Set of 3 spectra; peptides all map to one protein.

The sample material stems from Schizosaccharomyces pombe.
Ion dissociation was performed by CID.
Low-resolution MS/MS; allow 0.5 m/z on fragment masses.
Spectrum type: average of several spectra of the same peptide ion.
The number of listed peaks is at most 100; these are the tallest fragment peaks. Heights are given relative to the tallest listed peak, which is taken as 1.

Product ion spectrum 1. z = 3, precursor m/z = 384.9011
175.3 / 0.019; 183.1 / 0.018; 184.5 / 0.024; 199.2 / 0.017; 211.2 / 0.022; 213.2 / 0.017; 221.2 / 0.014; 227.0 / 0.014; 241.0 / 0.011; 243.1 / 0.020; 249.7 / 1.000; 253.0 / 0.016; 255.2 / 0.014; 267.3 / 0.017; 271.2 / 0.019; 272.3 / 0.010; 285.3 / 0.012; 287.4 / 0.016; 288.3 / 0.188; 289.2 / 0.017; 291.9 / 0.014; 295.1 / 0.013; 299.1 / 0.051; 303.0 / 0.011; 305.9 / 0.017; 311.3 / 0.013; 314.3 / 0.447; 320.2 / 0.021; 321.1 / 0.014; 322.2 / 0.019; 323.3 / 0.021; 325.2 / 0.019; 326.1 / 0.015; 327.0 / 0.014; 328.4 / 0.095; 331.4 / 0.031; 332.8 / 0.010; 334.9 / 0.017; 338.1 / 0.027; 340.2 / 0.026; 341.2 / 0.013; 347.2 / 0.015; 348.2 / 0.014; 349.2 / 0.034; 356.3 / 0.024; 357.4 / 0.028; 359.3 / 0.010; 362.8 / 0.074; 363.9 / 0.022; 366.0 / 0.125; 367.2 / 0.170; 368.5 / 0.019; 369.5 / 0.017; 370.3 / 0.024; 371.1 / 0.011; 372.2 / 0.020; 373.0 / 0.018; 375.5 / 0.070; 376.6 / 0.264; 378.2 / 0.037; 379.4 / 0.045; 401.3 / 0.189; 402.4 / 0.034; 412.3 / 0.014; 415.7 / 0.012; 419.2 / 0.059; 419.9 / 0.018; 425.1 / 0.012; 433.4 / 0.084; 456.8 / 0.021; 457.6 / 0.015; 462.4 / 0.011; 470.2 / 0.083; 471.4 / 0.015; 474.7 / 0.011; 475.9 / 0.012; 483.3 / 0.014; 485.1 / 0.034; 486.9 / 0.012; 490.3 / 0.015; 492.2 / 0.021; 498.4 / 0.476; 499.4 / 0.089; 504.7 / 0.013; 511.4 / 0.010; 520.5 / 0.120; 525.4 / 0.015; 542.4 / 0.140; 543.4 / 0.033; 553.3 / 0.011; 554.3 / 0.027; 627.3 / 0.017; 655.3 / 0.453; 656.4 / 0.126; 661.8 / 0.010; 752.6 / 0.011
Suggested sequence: IAHLGYPLIR 0.99
Marked peaks: 288.3 y2; 401.3 y3; 498.4 y4; 249.7 y4++; 331.4 y5++; 485.1 y8++; 520.5 y9++; 492.2 b5; 655.3 b6; 328.4 b6++; 376.6 b7++; 433.4 b8++; 402.4 y3 13C; 499.4 y4 13C; 656.4 b6 13C

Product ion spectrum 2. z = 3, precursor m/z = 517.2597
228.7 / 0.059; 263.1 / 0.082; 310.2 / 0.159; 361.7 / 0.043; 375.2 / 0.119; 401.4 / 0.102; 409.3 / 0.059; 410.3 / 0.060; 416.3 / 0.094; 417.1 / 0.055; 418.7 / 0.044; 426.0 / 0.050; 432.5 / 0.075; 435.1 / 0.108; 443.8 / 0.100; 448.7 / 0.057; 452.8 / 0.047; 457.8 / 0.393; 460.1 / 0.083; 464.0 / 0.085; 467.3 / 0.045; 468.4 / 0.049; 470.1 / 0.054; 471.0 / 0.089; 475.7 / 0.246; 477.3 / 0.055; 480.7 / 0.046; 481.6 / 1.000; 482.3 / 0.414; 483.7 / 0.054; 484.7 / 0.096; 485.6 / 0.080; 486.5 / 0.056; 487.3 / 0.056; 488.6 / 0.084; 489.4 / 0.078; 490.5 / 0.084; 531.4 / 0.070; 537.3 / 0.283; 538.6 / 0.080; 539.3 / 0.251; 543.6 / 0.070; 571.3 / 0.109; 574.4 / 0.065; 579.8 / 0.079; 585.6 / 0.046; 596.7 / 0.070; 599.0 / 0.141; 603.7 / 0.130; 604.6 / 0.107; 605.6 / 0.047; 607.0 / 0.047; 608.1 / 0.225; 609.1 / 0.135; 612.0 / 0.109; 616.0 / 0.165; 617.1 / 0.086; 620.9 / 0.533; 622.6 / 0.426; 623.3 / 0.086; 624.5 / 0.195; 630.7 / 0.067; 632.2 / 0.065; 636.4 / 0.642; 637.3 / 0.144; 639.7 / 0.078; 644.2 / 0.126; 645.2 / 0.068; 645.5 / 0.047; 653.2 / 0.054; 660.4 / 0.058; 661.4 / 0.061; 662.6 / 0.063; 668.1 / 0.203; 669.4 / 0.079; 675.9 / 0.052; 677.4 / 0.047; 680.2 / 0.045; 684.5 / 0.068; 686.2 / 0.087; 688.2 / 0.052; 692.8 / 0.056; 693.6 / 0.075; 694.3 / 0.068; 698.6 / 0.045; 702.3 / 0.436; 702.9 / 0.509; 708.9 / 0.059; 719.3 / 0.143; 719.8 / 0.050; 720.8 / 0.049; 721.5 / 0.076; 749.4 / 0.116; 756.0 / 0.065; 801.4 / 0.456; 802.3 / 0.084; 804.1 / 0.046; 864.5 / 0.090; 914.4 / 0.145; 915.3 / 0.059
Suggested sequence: HSQGEFDIVQVYK 0.99
Marked peaks: 310.2 y2; 409.3 y3; 537.3 y4; 636.4 y5; 749.4 y6; 375.2 y6++; 864.5 y7; 410.3 b4; 539.3 b5; 801.4 b7; 401.4 b7++; 914.4 b8; 457.8 b8++; 620.9 b11++; 702.3 b12++; 612.0 b11-H2O++; 571.3 b10++ or y9++; 637.3 y5 13C; 802.3 b7 13C; 915.3 b8 13C

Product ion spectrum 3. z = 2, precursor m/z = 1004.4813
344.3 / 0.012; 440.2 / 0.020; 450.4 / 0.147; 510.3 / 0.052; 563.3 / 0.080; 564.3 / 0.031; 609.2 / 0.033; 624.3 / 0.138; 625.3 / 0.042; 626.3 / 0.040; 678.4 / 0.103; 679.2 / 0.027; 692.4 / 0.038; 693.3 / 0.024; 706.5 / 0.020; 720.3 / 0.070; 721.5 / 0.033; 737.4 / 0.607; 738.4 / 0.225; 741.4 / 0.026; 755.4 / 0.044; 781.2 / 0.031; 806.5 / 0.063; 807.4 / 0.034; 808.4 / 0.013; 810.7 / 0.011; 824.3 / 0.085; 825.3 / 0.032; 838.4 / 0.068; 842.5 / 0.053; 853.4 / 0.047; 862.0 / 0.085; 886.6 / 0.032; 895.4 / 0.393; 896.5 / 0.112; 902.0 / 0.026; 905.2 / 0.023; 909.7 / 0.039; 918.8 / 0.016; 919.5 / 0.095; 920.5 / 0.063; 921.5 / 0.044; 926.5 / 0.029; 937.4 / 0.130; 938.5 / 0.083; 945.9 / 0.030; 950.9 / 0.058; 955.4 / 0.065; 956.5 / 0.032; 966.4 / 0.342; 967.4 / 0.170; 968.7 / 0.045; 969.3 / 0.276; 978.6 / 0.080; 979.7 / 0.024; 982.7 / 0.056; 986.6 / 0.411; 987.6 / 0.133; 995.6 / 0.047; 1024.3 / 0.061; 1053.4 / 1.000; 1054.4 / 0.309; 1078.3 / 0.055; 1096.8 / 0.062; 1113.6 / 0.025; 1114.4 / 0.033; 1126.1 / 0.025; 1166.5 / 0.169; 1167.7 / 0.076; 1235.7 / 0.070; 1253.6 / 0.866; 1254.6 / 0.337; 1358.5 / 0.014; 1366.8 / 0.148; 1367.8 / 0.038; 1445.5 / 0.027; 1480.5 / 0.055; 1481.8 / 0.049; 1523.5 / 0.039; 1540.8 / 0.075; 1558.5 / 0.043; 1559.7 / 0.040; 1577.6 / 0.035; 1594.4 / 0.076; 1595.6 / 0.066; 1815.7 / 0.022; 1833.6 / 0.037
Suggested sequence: EGVQNNISLSAGC[Carbamidomethyl]DIFQR 0.99
Marked peaks: 450.4 y3; 563.3 y4; 678.4 y5; 838.4 y6; 895.4 y7; 966.4 y8; 1053.4 y9; 1166.5 y10; 1253.6 y11; 1366.8 y12; 862.0 y15++; 755.4 b7; 842.5 b8; 955.4 b9; 1113.6 b11; 1445.5 b14; 1235.7 y11-H2O; 510.3 b5-H2O; 624.3 b6-H2O; 737.4 b7-H2O; 824.3 b8-H2O; 937.4 b9-H2O; 1540.8 b15-H2O; 1815.7 b17-H2O; 995.6 p-H2O++; 564.3 y4 13C; 896.5 y7 13C; 956.5 b9 13C; 967.4 y8 13C; 1054.4 y9 13C; 1167.7 y10 13C; 1254.6 y11 13C; 1367.8 y12 13C

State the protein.
Translation initiation factor eIF2B subunit alpha (gcn3, Q9USP0).

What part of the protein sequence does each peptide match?
HSQGEFDIVQVYK (12-24), EGVQNNISLSAGCDIFQR (71-88), IAHLGYPLIR (125-134).

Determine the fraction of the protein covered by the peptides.
The protein has 341 residues and they cover 41 of them (12%).